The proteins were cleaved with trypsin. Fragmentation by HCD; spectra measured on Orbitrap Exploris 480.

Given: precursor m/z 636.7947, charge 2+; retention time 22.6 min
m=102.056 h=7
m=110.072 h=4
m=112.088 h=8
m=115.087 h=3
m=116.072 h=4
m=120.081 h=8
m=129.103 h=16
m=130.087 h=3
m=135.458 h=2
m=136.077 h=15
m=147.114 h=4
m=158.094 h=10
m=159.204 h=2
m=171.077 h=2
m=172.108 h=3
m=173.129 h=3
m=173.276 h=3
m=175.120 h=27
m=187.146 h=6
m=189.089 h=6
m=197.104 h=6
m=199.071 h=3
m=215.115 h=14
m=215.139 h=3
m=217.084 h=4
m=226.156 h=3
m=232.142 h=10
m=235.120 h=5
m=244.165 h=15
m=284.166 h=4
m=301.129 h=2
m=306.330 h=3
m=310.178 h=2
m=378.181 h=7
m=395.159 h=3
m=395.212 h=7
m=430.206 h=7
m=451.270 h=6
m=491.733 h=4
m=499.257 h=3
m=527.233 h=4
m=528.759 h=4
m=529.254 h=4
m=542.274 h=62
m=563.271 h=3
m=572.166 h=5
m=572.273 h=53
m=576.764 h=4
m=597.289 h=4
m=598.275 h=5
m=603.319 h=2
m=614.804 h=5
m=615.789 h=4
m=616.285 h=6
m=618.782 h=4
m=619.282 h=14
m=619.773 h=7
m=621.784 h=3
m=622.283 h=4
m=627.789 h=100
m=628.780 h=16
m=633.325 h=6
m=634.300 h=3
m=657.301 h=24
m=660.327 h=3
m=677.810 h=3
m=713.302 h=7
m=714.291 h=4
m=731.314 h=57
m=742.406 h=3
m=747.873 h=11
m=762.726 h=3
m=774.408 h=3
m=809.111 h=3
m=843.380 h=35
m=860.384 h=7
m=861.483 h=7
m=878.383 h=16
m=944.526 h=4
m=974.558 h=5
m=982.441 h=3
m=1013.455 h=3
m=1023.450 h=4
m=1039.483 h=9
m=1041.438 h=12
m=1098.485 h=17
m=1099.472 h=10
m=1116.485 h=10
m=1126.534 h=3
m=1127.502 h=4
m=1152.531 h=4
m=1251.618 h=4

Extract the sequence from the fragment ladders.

A precursor at m/z 636.7947 with charge 2+ means a neutral mass of 1271.575 Da.

From a start of water plus a proton (19.018), the y ions read from the C-terminal end:
y1 175.120: +156.102 = R
y2 232.142: +57.022 = G
y4 542.274: +310.132 = a gap, perhaps F + Y
y5 657.301: +115.027 = D
y6 843.380: +186.079 = W
Subtract the last y ion from the whole peptide (MH+): 429.20 = a gap, not read here

Start at 1.007 (a proton) and follow the b series from the N-terminus:
b2 217.084: +216.077 = a gap, perhaps C + L/I, or D + T, or E + S
b4 430.206: +213.122 = a gap, perhaps G + R, or N + V
b5 616.285: +186.079 = W
b6 731.314: +115.029 = D
b7 878.383: +147.069 = F
b8 1041.438: +163.055 = Y
From: last b ion; to: whole peptide (MH+ - H2O); difference: 213.13 = a gap, perhaps G + R

Result: [216.077][213.122]WDFYGR, incomplete where a mass is shown.

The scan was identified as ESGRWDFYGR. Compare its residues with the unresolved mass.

ES accounts for the 216.077 gap (calc. 216.075).
GR accounts for the 213.122 gap (calc. 213.123).
Whole peptide: calculated 1271.568 Da, measured 1271.575.

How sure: 99%
Identified fragments:
- y1, 175.120
- y2, 232.142
- y4, 542.274
- y5, 657.301
- y6, 843.380
- y8++, 528.759
- y9++, 572.273
- b2, 217.084
- b4, 430.206
- b5, 616.285
- b6, 731.314
- b7, 878.383
- b8, 1041.438
- y1-NH3, 158.094
- y2-NH3, 215.115
- y3-NH3, 378.181
- y7-NH3++, 491.733
- y8-NH3, 1039.483
- y9-H2O++, 563.271
- b2-H2O, 199.071
- b5-H2O, 598.275
- b6-H2O, 713.302
- b6-NH3, 714.291
- a1, 102.056
- a2, 189.089
- a8, 1013.455
- precursor-H2O++, 627.789
- imm R-NH3, 112.088
- imm F, 120.081
- imm Y, 136.077